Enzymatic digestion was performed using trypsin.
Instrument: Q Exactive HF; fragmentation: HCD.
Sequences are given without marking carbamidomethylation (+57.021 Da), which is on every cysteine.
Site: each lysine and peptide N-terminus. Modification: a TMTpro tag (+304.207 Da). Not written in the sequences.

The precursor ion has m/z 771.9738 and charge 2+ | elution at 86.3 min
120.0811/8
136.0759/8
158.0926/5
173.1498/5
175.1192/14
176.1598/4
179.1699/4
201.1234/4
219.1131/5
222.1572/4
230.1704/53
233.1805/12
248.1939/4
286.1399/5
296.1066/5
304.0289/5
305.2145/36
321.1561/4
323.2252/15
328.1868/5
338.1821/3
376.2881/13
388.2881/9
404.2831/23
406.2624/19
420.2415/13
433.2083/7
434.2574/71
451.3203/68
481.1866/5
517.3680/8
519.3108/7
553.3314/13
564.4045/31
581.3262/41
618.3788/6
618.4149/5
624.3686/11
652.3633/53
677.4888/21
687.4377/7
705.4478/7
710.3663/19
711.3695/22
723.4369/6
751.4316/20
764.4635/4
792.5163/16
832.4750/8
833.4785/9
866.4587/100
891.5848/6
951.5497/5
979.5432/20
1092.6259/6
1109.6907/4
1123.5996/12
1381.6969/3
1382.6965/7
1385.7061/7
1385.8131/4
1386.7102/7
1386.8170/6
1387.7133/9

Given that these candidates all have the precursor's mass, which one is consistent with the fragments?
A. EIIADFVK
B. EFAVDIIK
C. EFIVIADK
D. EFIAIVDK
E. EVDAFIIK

Answer: B, EFAVDIIK. b and y ions matched in the spectrum: 4 for A, 13 for B, 5 for C, 5 for D and 8 for E.

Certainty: 99%
Fragment annotation: 451.32 [y1 +K], 564.40 [y2 +I], 677.49 [y3 +I], 792.52 [y4 +D], 891.58 [y5 +V], 1109.69 [y7 +FA], 434.26 [b1 +E], 581.33 [b2 +F], 652.36 [b3 +A], 751.43 [b4 +V], 866.46 [b5 +D], 979.54 [b6 +I], 1092.63 [b7 +I], 406.26 [a1], 553.33 [a2], 624.37 [a3], 723.44 [a4], 951.55 [a6], 219.11 [int FA], 286.14 [int AVD], 328.19 [int VDI], 433.21 [int FAVD], 120.08 [imm(F)], 305.21 [tag ion]